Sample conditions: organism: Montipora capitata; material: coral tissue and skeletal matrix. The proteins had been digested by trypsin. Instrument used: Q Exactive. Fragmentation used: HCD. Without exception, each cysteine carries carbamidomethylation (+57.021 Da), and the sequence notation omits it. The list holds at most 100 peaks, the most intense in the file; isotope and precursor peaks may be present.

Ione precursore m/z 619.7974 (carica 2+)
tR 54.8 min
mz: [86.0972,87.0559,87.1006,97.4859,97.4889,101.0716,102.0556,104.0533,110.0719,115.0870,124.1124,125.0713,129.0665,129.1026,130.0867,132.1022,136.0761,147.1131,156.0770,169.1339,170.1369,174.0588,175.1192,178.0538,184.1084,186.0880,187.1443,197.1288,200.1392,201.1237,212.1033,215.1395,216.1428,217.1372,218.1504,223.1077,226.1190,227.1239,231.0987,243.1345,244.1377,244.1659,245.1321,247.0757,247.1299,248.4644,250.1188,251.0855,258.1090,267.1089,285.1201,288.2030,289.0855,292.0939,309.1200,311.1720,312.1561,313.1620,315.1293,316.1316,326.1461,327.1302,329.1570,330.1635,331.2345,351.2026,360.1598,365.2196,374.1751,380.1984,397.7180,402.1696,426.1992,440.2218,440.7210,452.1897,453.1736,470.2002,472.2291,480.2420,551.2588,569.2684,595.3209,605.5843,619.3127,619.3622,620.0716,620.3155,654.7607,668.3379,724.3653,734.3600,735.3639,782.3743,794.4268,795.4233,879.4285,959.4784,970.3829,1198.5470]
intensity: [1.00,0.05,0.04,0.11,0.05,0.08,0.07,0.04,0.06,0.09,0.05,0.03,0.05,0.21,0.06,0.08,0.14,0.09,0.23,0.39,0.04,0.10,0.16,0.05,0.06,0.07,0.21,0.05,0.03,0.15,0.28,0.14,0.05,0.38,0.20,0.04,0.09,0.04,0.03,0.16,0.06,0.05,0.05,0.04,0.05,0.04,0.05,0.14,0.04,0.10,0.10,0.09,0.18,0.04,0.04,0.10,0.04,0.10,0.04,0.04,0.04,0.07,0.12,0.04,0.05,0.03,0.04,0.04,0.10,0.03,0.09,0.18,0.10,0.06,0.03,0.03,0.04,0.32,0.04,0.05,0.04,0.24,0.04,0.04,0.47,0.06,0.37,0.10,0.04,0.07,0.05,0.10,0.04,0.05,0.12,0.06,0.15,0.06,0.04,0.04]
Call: IMDPNVVGQEH (prob. 99%)
Chemical formula: C52H83N15O18S | Calculated monoisotopic mass: 1237.5761 Da | Matched intensity: 35% | Cleavages seen: 8 of 10 | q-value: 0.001 | Termini: one end was not made by the enzyme
Interpreted peaks:
86.0972  imm(L/I)
87.0559  imm(N)
87.1006  imm(L/I) isotope
101.0716  imm(Q)
102.0556  imm(E)
104.0533  imm(M)
110.0719  imm(H)
156.0770  y1
217.1372  a2
245.1321  b2
267.1089  y2-H2O
285.1201  y2
311.1720  internal PNV
315.1293  internal GQE
327.1302  internal DPN
360.1598  b3
426.1992  internal DPNV
440.2218  y8^2
440.7210  y8^2 isotope
452.1897  y4-H2O
453.1736  y4-NH3
470.2002  y4
551.2588  y5-H2O
569.2684  y5
595.3209  internal PNVVGQ
668.3379  y6
782.3743  y7
879.4285  y8